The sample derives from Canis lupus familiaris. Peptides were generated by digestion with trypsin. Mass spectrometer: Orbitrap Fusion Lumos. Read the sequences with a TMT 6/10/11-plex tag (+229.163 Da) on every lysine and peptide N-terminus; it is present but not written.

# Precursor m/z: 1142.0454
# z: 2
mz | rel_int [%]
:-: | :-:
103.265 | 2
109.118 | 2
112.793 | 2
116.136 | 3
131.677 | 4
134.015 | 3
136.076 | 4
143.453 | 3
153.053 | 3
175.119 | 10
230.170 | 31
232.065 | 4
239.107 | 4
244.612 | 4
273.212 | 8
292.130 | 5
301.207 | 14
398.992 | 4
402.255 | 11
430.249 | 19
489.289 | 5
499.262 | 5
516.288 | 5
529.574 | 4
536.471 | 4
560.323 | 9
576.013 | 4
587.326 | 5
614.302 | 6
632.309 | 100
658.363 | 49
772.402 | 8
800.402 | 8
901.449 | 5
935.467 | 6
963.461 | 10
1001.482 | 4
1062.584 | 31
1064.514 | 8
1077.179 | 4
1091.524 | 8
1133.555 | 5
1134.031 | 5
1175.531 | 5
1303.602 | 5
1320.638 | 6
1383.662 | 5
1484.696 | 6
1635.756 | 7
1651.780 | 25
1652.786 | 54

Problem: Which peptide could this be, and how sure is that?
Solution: AESDPAYQQYQDAANNLR
Assignment confidence: near certain, 99%

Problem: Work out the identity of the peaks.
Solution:
m/z 175.12: y1
m/z 516.29: y4
m/z 587.33: y5
m/z 658.36: y6
m/z 901.45: y8
m/z 1064.51: y9
m/z 1320.64: y11
m/z 1651.78: y14
m/z 301.21: b1
m/z 430.25: b2
m/z 632.31: b4
m/z 800.40: b6
m/z 963.46: b7
m/z 1091.52: b8
m/z 1303.60: y11-NH3
m/z 614.30: b4-H2O
m/z 273.21: a1
m/z 402.26: a2
m/z 489.29: a3
m/z 772.40: a6
m/z 935.47: a7
m/z 292.13: int YQ
m/z 136.08: imm(Y)
m/z 230.17: cleaved tag